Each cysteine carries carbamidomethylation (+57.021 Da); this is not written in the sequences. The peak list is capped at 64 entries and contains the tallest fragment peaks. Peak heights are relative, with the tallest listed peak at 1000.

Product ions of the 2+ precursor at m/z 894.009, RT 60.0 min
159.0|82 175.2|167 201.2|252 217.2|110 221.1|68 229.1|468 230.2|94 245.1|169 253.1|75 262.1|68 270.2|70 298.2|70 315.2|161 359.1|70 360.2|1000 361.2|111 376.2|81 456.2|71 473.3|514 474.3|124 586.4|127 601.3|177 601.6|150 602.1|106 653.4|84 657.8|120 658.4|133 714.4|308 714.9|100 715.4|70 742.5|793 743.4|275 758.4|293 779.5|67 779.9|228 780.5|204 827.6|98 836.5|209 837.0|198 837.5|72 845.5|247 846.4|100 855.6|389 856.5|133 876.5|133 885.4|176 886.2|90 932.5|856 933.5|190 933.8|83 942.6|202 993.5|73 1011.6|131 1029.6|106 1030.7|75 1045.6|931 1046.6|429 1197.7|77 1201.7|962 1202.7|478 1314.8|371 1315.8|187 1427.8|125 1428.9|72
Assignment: DIMLIKLSSP[Oxidation]VTLNAR, long shot
Marked peaks:
* 175.2 = y1
* 1201.7 = y11
* 601.3 = y11 2+
* 1314.8 = y12
* 779.9 = y14 2+
* 836.5 = y15 2+
* 229.1 = b2
* 586.4 = b5
* 714.4 = b6
* 827.6 = b7
* 942.6 = y9-H2O
* 201.2 = a2
* 360.2 = y3 or b3
* 473.3 = y4 or b4
* 714.9 = y13 2+ or b13 2+
* 1427.8 = y13 or b13
* 1202.7 = y11 iso1
* 1315.8 = y12 iso1

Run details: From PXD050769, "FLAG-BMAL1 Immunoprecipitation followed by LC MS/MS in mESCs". Organism of origin: Mus musculus. Sample details: strain: embryonic stem cells; material: nuclear extract; genotype: FLAG-BMAL1 expressing; treatment: anti-FLAG immunoprecipitation; extract: anti-FLAG pull-down, on-bead tryptic digest. enzyme=trypsin. Fragmentation by HCD; spectra measured on LTQ Orbitrap. Fragment m/z values are accurate only to about 0.5.